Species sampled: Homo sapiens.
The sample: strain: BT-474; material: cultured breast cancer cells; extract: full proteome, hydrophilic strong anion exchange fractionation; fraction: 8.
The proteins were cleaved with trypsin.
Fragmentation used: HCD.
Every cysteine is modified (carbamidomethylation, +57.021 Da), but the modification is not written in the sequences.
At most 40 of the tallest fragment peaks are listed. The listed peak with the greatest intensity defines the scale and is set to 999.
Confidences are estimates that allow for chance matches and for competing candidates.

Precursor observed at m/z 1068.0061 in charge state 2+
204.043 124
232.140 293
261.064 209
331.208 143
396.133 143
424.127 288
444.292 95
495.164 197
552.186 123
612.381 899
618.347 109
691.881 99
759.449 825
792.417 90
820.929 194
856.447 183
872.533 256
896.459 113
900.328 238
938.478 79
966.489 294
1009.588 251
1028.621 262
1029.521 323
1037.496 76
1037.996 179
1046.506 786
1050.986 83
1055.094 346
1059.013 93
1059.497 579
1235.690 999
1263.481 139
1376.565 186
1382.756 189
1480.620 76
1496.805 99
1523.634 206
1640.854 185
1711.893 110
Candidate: (+43.01)-CGYAGSNFPEHIFPALVGR
Assignment confidence: confident, 99%
Chemical formula: C96H139N27O27S | Monoisotopic mass: 2134.0054 Da | Mass error: -3.7 ppm | Matched intensity: 76% | Bonds covered: 15 of 18 | Source protein: Actin-related protein 2 (ACTR2, P61160) | Species: Homo sapiens | Stretches of unproven order: P9-E10, P14-A15, G18-R19
Matched peaks:
204.043 124 b1
232.140 293 y2
261.064 209 b2
331.208 143 y3
396.133 143 a3
424.127 288 b3
444.292 95 y4
495.164 197 b4
552.186 123 b5
612.381 899 y6
618.347 109 y11^2
691.881 99 y12^2
759.449 825 y7
792.417 90 y14^2
820.929 194 y15^2
856.447 183 y16^2
872.533 256 y8
896.459 113 unassigned
900.328 238 b8
938.478 79 unassigned
966.489 294 y18^2
1009.588 251 y9
1028.621 262 unassigned
1029.521 323 unassigned
1037.496 76 unassigned
1037.996 179 unassigned
1046.506 786 unassigned
1050.986 83 unassigned
1055.094 346 unassigned
1059.013 93 unassigned
1059.497 579 precursor-NH3^2
1235.690 999 y11
1263.481 139 b11
1376.565 186 b12
1382.756 189 y12
1480.620 76 unassigned
1496.805 99 y13
1523.634 206 b13
1640.854 185 y15
1711.893 110 y16